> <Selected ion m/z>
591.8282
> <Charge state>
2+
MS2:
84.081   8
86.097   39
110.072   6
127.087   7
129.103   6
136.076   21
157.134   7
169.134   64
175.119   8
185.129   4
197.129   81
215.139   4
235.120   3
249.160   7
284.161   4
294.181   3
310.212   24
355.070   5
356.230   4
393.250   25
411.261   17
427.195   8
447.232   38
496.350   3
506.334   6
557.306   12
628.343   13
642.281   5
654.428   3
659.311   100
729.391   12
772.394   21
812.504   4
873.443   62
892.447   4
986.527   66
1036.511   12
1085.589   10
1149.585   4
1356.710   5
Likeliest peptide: PVITLPDGSQR - 0.99
Mods: none; Calculated mass: 1181.6404 Da; Share of listed intensity explained: 78%; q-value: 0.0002; Order not shown by the fragments: P6-D7, G8-Q10
Peak assignments: 659.311 [y(6)], 197.129 [b(2)], 986.527 [y(9)], 169.134 [a(2)], 873.443 [y(8)], 86.097 [immonium L/I], 447.232 [y(4)], 393.250 [b(4)-H2O], 310.212 [b(3)], 772.394 [y(7)], 411.261 [b(4)], 1085.589 [y(10)], 175.119 [y(1)], 506.334 [b(5)-H2O], 642.281 [y(6)-NH3], 215.139 [int IT]

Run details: In terms of species, the sample is from Enterobacter cloacae. Experimental condition: strain: ATCC 23355; material: cell lysate; extract: streptavidin enrichment of click-labelled proteins. Peptides were generated by digestion with trypsin. Instrument = Q Exactive Plus. The software merged each recognised isotope cluster into one peak at charge 1.